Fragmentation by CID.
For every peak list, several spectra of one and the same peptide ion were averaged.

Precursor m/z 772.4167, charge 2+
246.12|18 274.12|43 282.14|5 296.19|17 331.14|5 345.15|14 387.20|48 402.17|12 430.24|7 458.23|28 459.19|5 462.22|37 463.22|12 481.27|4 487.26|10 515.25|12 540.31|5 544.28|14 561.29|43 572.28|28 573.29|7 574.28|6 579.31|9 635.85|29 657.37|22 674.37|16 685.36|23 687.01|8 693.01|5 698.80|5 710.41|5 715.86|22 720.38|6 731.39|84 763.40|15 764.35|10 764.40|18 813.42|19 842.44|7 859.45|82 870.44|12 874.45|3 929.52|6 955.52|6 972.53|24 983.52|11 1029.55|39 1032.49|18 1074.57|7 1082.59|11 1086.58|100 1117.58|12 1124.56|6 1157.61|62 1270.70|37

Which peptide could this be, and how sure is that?
LC[+57.0215]LAGGLQGIVSEAR [near certain, 99%]

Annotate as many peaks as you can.
| m/z | ion |
|---|---|
| 462.22 | y4 |
| 561.29 | y5 |
| 674.37 | y6 |
| 731.39 | y7 |
| 859.45 | y8 |
| 972.53 | y9 |
| 1029.55 | y10 |
| 1086.58 | y11 |
| 1157.61 | y12 |
| 579.31 | y12 2+ |
| 1270.70 | y13 |
| 635.85 | y13 2+ |
| 715.86 | y14 2+ |
| 274.12 | b2 |
| 387.20 | b3 |
| 458.23 | b4 |
| 515.25 | b5 |
| 572.28 | b6 |
| 685.36 | b7 |
| 813.42 | b8 |
| 870.44 | b9 |
| 983.52 | b10 |
| 1082.59 | b11 |
| 842.44 | y8-NH3 |
| 955.52 | y9-NH3 |
| 246.12 | a2 |
| 430.24 | a4 |
| 487.26 | a5 |
| 544.28 | a6 |
| 657.37 | a7 |
| 763.40 | p-H2O 2+ |
| 345.15 | internal C[+57.0215]LA |
| 402.17 | internal C[+57.0215]LAG |
| 463.22 | y4 isotope |